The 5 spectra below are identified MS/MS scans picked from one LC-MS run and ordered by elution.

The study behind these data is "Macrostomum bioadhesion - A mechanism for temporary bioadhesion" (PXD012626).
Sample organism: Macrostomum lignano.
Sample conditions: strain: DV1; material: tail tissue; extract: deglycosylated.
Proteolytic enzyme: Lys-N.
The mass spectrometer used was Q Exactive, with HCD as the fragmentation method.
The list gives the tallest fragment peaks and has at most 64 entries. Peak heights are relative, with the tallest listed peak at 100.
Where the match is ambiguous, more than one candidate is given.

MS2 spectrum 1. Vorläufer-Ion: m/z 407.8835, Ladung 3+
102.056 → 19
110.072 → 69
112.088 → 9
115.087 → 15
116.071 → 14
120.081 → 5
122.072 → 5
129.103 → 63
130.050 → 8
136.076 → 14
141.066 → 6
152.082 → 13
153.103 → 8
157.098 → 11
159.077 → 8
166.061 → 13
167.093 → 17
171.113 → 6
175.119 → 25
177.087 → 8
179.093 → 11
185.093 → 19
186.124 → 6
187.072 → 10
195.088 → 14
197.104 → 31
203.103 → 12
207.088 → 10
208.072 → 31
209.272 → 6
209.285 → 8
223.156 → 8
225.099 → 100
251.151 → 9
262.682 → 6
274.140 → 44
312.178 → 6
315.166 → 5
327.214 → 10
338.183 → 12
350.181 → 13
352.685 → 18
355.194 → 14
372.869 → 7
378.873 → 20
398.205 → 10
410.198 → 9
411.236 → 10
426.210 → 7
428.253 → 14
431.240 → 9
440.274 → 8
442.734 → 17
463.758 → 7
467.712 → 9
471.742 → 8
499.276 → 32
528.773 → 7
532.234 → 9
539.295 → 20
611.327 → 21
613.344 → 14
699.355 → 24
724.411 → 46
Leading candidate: SHLGRPDGKPSA - 90%
Molecular formula: C51H84N18O17
Fragment assignments:
102.056 → 19 = ?
110.072 → 69 = immonium H
112.088 → 9 = immonium R-NH3
115.087 → 15 = ?
116.071 → 14 = ?
120.081 → 5 = ?
122.072 → 5 = ?
129.103 → 63 = ?
130.050 → 8 = ?
136.076 → 14 = ?
141.066 → 6 = ?
152.082 → 13 = ?
153.103 → 8 = ?
157.098 → 11 = ?
159.077 → 8 = y2-H2O
166.061 → 13 = ?
167.093 → 17 = ?
171.113 → 6 = ?
175.119 → 25 = ?
177.087 → 8 = y2
179.093 → 11 = ?
185.093 → 19 = ?
186.124 → 6 = ?
187.072 → 10 = ?
195.088 → 14 = ?
197.104 → 31 = a2
203.103 → 12 = ?
207.088 → 10 = b2-H2O
208.072 → 31 = ?
209.272 → 6 = ?
209.285 → 8 = ?
223.156 → 8 = ?
225.099 → 100 = b2
251.151 → 9 = ?
262.682 → 6 = ?
274.140 → 44 = y3
312.178 → 6 = ?
315.166 → 5 = ?
327.214 → 10 = internal LGR
338.183 → 12 = b3
350.181 → 13 = ?
352.685 → 18 = ?
355.194 → 14 = ?
372.869 → 7 = ?
378.873 → 20 = y11^3+
398.205 → 10 = internal PDGK
410.198 → 9 = ?
411.236 → 10 = ?
426.210 → 7 = internal GRPD
428.253 → 14 = ?
431.240 → 9 = ?
440.274 → 8 = ?
442.734 → 17 = y9^2+
463.758 → 7 = ?
467.712 → 9 = ?
471.742 → 8 = ?
499.276 → 32 = y10^2+
528.773 → 7 = ?
532.234 → 9 = ?
539.295 → 20 = ?
611.327 → 21 = ?
613.344 → 14 = ?
699.355 → 24 = ?
724.411 → 46 = ?

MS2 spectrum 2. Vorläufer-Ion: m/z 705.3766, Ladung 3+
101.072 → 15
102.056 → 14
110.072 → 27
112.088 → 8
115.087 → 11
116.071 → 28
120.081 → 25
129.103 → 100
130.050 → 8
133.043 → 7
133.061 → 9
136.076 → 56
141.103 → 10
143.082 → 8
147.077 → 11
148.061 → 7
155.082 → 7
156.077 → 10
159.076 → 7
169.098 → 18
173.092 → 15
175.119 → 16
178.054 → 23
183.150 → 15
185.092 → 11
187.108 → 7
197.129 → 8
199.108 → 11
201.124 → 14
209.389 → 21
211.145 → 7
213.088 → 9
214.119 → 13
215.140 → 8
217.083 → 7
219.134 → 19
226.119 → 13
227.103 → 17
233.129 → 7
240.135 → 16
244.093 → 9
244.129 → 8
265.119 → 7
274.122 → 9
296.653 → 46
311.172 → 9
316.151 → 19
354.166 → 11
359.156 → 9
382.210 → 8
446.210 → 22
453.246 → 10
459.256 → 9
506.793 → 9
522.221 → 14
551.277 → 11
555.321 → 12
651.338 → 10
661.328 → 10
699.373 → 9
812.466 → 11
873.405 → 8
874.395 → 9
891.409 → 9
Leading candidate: KIGRIEDVTPIPSDC[Carbamidomethyl]TRR with an M+1 precursor - 90%
Molecular formula: C88H153N29O29S
Fragment assignments:
101.072 → 15 = ?
102.056 → 14 = immonium E
110.072 → 27 = ?
112.088 → 8 = immonium R-NH3
115.087 → 11 = ?
116.071 → 28 = ?
120.081 → 25 = ?
129.103 → 100 = ?
130.050 → 8 = ?
133.043 → 7 = immonium C(cam)
133.061 → 9 = ?
136.076 → 56 = ?
141.103 → 10 = b3-H2O^2+
143.082 → 8 = ?
147.077 → 11 = ?
148.061 → 7 = ?
155.082 → 7 = ?
156.077 → 10 = ?
159.076 → 7 = ?
169.098 → 18 = ?
173.092 → 15 = ?
175.119 → 16 = y1
178.054 → 23 = ?
183.150 → 15 = ?
185.092 → 11 = ?
187.108 → 7 = ?
197.129 → 8 = ?
199.108 → 11 = ?
201.124 → 14 = ?
209.389 → 21 = ?
211.145 → 7 = ?
213.088 → 9 = ?
214.119 → 13 = ?
215.140 → 8 = ?
217.083 → 7 = ?
219.134 → 19 = ?
226.119 → 13 = ?
227.103 → 17 = ?
233.129 → 7 = ?
240.135 → 16 = ?
244.093 → 9 = ?
244.129 → 8 = ?
265.119 → 7 = ?
274.122 → 9 = ?
296.653 → 46 = y4^2+
311.172 → 9 = ?
316.151 → 19 = internal DVT
354.166 → 11 = y5^2+
359.156 → 9 = ?
382.210 → 8 = ?
446.210 → 22 = y7^2+
453.246 → 10 = ?
459.256 → 9 = ?
506.793 → 9 = b9^2+
522.221 → 14 = ?
551.277 → 11 = y9^2+
555.321 → 12 = b10^2+
651.338 → 10 = y11^2+
661.328 → 10 = ?
699.373 → 9 = precursor-NH3^3+
812.466 → 11 = b7
873.405 → 8 = y7-H2O
874.395 → 9 = y7-NH3
891.409 → 9 = y7

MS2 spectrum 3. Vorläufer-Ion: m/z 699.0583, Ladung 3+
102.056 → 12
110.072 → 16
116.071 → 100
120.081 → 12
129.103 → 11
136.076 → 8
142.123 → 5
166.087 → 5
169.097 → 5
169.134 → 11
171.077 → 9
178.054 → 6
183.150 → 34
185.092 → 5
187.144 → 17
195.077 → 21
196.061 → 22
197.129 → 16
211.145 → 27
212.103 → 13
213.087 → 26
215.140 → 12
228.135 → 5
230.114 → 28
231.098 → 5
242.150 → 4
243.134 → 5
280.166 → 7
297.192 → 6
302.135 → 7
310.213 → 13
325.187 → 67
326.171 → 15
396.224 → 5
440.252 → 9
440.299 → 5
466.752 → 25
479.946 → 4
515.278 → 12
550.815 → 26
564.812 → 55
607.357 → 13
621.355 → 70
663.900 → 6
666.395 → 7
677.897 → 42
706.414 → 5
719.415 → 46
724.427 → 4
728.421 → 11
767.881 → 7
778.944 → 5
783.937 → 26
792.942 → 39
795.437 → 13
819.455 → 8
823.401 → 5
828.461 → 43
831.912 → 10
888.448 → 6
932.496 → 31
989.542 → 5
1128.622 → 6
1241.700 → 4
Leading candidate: LRVAPEEHPVLLTEAPLNP - 99%
Molecular formula: C95H155N25O28
Fragment assignments:
102.056 → 12 = immonium E
110.072 → 16 = immonium H
116.071 → 100 = y1
120.081 → 12 = ?
129.103 → 11 = ?
136.076 → 8 = ?
142.123 → 5 = ?
166.087 → 5 = ?
169.097 → 5 = internal AP
169.134 → 11 = internal PV-CO
171.077 → 9 = ?
178.054 → 6 = ?
183.150 → 34 = internal PL-CO
185.092 → 5 = ?
187.144 → 17 = internal LT-CO
195.077 → 21 = ?
196.061 → 22 = ?
197.129 → 16 = internal PV
211.145 → 27 = internal PL
212.103 → 13 = y2-H2O
213.087 → 26 = y2-NH3
215.140 → 12 = internal LT
228.135 → 5 = internal LN
230.114 → 28 = y2
231.098 → 5 = internal TE
242.150 → 4 = ?
243.134 → 5 = ?
280.166 → 7 = ?
297.192 → 6 = ?
302.135 → 7 = internal TEA
310.213 → 13 = internal PVL
325.187 → 67 = b6-NH3^2+
326.171 → 15 = y3-NH3
396.224 → 5 = internal APLN
440.252 → 9 = y4
440.299 → 5 = b4
466.752 → 25 = b8^2+
479.946 → 4 = ?
515.278 → 12 = b9^2+
550.815 → 26 = ?
564.812 → 55 = b10^2+
607.357 → 13 = ?
621.355 → 70 = b11^2+
663.900 → 6 = ?
666.395 → 7 = b6
677.897 → 42 = b12^2+
706.414 → 5 = ?
719.415 → 46 = b13-H2O^2+
724.427 → 4 = ?
728.421 → 11 = b13^2+
767.881 → 7 = ?
778.944 → 5 = ?
783.937 → 26 = b14-H2O^2+
792.942 → 39 = b14^2+
795.437 → 13 = b7
819.455 → 8 = b15-H2O^2+
823.401 → 5 = ?
828.461 → 43 = b15^2+
831.912 → 10 = ?
888.448 → 6 = ?
932.496 → 31 = b8
989.542 → 5 = ?
1128.622 → 6 = b10
1241.700 → 4 = b11

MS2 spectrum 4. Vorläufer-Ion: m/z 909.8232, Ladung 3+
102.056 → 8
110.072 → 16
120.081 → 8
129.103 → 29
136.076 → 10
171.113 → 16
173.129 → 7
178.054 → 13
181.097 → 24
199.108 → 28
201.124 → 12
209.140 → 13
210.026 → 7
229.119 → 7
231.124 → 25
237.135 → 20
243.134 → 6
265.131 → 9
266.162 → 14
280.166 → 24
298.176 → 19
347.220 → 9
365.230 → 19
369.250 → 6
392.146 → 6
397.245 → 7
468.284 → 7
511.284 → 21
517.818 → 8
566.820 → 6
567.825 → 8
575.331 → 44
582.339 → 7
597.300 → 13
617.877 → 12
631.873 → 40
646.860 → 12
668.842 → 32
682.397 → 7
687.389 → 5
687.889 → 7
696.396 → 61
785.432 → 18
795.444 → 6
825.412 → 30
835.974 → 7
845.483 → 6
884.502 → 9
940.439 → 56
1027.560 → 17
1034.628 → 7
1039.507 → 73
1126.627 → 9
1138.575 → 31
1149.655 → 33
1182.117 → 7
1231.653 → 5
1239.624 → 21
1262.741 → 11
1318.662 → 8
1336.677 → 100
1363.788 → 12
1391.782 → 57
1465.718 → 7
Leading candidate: KHVPRAVFVDLEPTVVDEVRTGTY - 99%
Molecular formula: C123H195N33O37
Fragment assignments:
102.056 → 8 = immonium E
110.072 → 16 = immonium H
120.081 → 8 = immonium F
129.103 → 29 = ?
136.076 → 10 = immonium Y
171.113 → 16 = internal AV
173.129 → 7 = internal TV-CO
178.054 → 13 = ?
181.097 → 24 = internal PT-H2O
199.108 → 28 = internal PT
201.124 → 12 = internal TV
209.140 → 13 = internal HV-CO
210.026 → 7 = ?
229.119 → 7 = internal DL
231.124 → 25 = ?
237.135 → 20 = internal HV
243.134 → 6 = internal LE
265.131 → 9 = ?
266.162 → 14 = b2
280.166 → 24 = internal PTV-H2O
298.176 → 19 = internal PTV
347.220 → 9 = b3-H2O
365.230 → 19 = b3
369.250 → 6 = ?
392.146 → 6 = ?
397.245 → 7 = internal PTVV
468.284 → 7 = b8^2+
511.284 → 21 = ?
517.818 → 8 = b9^2+
566.820 → 6 = b10-NH3^2+
567.825 → 8 = ?
575.331 → 44 = b10^2+
582.339 → 7 = ?
597.300 → 13 = y5
617.877 → 12 = ?
631.873 → 40 = b11^2+
646.860 → 12 = ?
668.842 → 32 = y12^2+
682.397 → 7 = ?
687.389 → 5 = b12-H2O^2+
687.889 → 7 = b12-H2O^2+ iso1
696.396 → 61 = b12^2+
785.432 → 18 = ?
795.444 → 6 = b14^2+
825.412 → 30 = y7
835.974 → 7 = b15-H2O^2+
845.483 → 6 = ?
884.502 → 9 = ?
940.439 → 56 = y8
1027.560 → 17 = ?
1034.628 → 7 = b9
1039.507 → 73 = y9
1126.627 → 9 = ?
1138.575 → 31 = y10
1149.655 → 33 = b10
1182.117 → 7 = y21^2+
1231.653 → 5 = y22^2+
1239.624 → 21 = y11
1262.741 → 11 = b11
1318.662 → 8 = y12-H2O
1336.677 → 100 = y12
1363.788 → 12 = a12
1391.782 → 57 = b12
1465.718 → 7 = y13

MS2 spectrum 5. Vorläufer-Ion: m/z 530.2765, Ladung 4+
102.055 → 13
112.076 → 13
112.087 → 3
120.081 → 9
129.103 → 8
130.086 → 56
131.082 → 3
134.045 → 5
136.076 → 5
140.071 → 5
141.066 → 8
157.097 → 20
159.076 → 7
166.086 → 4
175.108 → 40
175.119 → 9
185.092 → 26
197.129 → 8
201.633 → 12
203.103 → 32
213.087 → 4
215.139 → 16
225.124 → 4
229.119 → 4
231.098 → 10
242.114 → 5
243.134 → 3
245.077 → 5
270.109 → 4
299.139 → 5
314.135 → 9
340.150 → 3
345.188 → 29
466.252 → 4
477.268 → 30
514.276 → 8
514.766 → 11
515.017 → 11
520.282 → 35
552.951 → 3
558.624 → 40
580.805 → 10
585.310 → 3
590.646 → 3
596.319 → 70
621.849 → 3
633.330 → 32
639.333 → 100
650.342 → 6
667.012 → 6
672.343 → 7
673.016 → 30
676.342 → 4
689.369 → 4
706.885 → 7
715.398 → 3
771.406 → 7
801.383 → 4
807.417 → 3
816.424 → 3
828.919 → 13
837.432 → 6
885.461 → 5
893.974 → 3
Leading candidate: TTELDELRTQLESAERAR - 99%
Molecular formula: C86H148N28O34
Fragment assignments:
102.055 → 13 = immonium E
112.076 → 13 = ?
112.087 → 3 = immonium R-NH3
120.081 → 9 = ?
129.103 → 8 = ?
130.086 → 56 = ?
131.082 → 3 = internal SA-CO
134.045 → 5 = ?
136.076 → 5 = ?
140.071 → 5 = ?
141.066 → 8 = internal SA-H2O
157.097 → 20 = ?
159.076 → 7 = internal SA
166.086 → 4 = ?
175.108 → 40 = a2
175.119 → 9 = y1
185.092 → 26 = b2-H2O
197.129 → 8 = ?
201.633 → 12 = y3^2+
203.103 → 32 = b2
213.087 → 4 = internal TE-H2O
215.139 → 16 = internal EL-CO
225.124 → 4 = internal EL-H2O
229.119 → 4 = internal LD
231.098 → 10 = internal TE
242.114 → 5 = ?
243.134 → 3 = internal EL
245.077 → 5 = internal DE
270.109 → 4 = ?
299.139 → 5 = ?
314.135 → 9 = b3-H2O
340.150 → 3 = ?
345.188 → 29 = y6^2+
466.252 → 4 = y8^2+
477.268 → 30 = y12^3+
514.276 → 8 = y4-NH3
514.766 → 11 = ?
515.017 → 11 = ?
520.282 → 35 = y13^3+
552.951 → 3 = ?
558.624 → 40 = y14^3+
580.805 → 10 = y10^2+
585.310 → 3 = y5-NH3
590.646 → 3 = ?
596.319 → 70 = y15^3+
621.849 → 3 = ?
633.330 → 32 = ?
639.333 → 100 = y16^3+
650.342 → 6 = y11-NH3^2+
667.012 → 6 = ?
672.343 → 7 = y6-NH3
673.016 → 30 = y17^3+
676.342 → 4 = ?
689.369 → 4 = y6
706.885 → 7 = y12-NH3^2+
715.398 → 3 = y12^2+
771.406 → 7 = y13-NH3^2+
801.383 → 4 = y7-NH3
807.417 → 3 = ?
816.424 → 3 = ?
828.919 → 13 = y14-NH3^2+
837.432 → 6 = y14^2+
885.461 → 5 = y15-NH3^2+
893.974 → 3 = y15^2+